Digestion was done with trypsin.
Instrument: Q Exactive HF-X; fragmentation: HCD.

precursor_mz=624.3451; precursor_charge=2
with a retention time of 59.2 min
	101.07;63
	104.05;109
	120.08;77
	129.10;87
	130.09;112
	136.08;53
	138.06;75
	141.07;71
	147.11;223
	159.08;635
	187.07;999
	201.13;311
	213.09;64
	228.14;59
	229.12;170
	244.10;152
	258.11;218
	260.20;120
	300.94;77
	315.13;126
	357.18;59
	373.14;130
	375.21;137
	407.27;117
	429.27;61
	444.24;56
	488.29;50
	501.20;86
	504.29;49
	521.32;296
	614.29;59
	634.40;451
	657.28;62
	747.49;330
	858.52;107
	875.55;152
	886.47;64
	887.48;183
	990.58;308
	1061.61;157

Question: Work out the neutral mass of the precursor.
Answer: Subtract 1.00728 from the m/z and multiply the result by 2: 1246.676 Da.

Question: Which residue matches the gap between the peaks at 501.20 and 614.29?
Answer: The distance between the peaks is 113.09, which fits the residue mass of leucine or isoleucine (L/I), 113.08.

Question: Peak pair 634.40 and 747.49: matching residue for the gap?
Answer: The gap amounts to 113.09; the matching residue is leucine or isoleucine (L/I) at residue mass 113.08.

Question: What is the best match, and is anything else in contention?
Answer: DAADQIINFIK [secure]

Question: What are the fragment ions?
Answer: y1 (147.11); y2 (260.20); y3 (407.27); y4 (521.32); y5 (634.40); y6 (747.49); y7 (875.55); y8 (990.58); y9 (1061.61); b2 (187.07); b3 (258.11); b4 (373.14); b5 (501.20); b6 (614.29); y1-H2O (129.10); y1-NH3 (130.09); y4-NH3 (504.29); y7-NH3 (858.52); a2 (159.08); int. IN (228.14); int. DQ (244.10); int. ADQ (315.13); int. DQI (357.18); int. INF (375.21); int. IINF (488.29); Imm-Q (101.07); Imm-F (120.08)